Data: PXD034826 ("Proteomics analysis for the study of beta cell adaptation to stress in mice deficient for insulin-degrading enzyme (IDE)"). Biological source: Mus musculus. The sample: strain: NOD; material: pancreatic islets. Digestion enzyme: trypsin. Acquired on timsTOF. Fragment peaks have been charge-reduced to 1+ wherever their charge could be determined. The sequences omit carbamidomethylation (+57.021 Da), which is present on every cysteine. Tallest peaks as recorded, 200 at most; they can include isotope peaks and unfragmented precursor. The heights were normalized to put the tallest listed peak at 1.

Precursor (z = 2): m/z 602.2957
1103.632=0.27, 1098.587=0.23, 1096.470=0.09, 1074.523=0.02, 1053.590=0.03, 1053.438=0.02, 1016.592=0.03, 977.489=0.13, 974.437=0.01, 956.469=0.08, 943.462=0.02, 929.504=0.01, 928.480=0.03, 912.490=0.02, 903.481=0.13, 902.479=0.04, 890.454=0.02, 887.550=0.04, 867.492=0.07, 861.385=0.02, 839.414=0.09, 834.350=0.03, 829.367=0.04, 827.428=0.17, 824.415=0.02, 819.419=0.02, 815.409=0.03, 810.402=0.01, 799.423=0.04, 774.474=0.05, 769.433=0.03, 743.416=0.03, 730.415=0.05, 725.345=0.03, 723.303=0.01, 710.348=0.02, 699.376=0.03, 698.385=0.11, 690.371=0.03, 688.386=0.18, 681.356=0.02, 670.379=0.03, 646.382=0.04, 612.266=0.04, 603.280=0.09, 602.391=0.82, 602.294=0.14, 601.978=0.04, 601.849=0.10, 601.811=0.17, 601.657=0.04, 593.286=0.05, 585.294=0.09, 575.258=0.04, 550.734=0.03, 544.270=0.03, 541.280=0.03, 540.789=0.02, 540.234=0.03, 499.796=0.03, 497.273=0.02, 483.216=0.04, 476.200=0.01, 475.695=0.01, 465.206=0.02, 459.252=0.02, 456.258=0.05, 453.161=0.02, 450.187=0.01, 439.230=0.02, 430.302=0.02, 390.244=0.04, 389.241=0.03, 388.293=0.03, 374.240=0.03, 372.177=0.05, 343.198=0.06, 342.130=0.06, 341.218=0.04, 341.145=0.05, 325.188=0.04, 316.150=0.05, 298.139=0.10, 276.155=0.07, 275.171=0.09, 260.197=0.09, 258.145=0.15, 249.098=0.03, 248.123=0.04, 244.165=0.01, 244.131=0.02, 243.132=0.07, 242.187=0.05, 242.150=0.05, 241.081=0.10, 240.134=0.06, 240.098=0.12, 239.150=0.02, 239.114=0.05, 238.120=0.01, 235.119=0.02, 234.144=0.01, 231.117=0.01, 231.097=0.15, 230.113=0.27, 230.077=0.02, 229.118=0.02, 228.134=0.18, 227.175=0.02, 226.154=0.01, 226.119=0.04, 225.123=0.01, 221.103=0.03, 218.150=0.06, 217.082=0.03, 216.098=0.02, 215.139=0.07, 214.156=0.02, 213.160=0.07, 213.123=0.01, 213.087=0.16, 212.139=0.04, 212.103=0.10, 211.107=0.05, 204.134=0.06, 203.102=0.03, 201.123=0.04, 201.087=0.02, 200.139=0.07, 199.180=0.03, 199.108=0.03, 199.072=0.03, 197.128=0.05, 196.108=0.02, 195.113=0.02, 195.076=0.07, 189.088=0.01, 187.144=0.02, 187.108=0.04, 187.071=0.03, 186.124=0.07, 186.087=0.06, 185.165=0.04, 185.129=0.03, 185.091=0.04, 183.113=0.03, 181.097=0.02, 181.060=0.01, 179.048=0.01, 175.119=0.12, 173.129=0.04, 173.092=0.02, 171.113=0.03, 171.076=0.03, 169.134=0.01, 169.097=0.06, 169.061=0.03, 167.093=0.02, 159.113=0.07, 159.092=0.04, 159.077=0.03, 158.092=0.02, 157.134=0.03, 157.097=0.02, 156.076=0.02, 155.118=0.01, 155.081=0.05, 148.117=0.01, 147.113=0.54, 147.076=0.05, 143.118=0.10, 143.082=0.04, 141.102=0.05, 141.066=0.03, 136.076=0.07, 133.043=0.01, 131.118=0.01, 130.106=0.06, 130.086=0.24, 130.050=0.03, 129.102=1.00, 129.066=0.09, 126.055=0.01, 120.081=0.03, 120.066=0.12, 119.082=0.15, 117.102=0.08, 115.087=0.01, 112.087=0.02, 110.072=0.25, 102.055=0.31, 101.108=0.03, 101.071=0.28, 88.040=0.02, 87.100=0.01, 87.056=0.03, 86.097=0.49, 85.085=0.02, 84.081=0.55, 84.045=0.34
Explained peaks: immonium E-H2O = 84.045; immonium K-NH3 = 84.081; immonium K-NH3 isotope = 85.085; immonium L/I = 86.097; immonium L/I isotope = 87.100; immonium Q = 101.071; a(1) = 101.108; y(1)-H2O = 102.055; y(1) = 120.066; b(2)-NH3 = 183.113; b(2) = 200.139; y(2)-H2O = 230.113; y(2)-NH3 = 231.097; y(2)-H2O isotope = 231.117; y(2) = 248.123; b(4)-NH3 = 439.230; b(4) = 456.258; b(5) = 585.294; parent-H2O++ = 593.286; parent++ = 602.294; b(6)-NH3 = 681.356; b(6) = 698.385; b(7)-NH3 = 810.402; b(7) = 827.428; a(8) = 928.480; b(8) = 956.469
What it could be:
* KAQQELEEQT (0.99)
Theoretical neutral mass: 1202.5779 Da | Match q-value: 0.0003 | Observed mass: 1202.577 Da